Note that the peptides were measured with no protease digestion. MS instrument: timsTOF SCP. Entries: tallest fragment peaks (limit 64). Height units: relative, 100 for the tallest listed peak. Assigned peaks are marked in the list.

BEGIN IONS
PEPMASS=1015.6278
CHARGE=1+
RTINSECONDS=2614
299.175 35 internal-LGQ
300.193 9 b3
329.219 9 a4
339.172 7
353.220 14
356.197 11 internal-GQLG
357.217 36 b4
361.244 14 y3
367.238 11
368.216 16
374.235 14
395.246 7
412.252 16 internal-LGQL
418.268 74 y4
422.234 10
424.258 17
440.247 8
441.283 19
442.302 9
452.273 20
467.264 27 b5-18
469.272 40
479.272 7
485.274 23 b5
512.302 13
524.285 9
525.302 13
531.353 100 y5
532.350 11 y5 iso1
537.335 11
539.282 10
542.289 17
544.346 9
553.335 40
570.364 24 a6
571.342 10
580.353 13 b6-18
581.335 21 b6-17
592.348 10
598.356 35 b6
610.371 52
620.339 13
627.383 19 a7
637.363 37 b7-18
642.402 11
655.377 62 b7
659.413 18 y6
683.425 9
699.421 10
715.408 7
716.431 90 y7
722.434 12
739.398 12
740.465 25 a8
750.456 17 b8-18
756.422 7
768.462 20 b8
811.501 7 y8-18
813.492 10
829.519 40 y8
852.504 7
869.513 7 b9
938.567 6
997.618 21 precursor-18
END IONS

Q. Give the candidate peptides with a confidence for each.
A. SVLGQLGITK
Est. probability: 99%
Close rivals: none found

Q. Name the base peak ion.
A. That's y5 at m/z 531.353, in other words the last 5 residues (LGITK), charge 1+.